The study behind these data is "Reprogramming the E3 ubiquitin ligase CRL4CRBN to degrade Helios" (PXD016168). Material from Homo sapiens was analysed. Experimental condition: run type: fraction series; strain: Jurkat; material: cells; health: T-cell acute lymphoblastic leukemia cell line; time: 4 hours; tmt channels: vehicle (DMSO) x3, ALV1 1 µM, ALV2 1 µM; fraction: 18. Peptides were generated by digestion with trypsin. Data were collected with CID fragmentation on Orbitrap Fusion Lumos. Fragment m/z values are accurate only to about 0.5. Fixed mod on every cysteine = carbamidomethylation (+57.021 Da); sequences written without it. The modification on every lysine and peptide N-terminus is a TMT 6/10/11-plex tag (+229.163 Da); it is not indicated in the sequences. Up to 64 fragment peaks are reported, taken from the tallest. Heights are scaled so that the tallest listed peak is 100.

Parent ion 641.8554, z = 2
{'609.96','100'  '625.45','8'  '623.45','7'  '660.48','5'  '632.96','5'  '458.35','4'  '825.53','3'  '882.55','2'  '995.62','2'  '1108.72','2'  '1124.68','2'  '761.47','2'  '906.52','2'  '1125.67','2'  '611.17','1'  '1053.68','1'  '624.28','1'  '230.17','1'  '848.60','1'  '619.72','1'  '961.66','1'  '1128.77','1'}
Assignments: y6+ at 660.48, b3+ at 623.45, b6+ at 882.55, b7+ at 995.62, b8+ at 1108.72, p-H2O++ at 632.96, b3+ 13C at 624.28
Possible sequences:
  FMDTSALIR: 0.90
Mods: only the fixed ones
Monoisotopic mass: 1281.6954 Da
Precursor mass error: +0.7 ppm
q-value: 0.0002
Taxon: Homo sapiens
Measured neutral mass: 1281.696 Da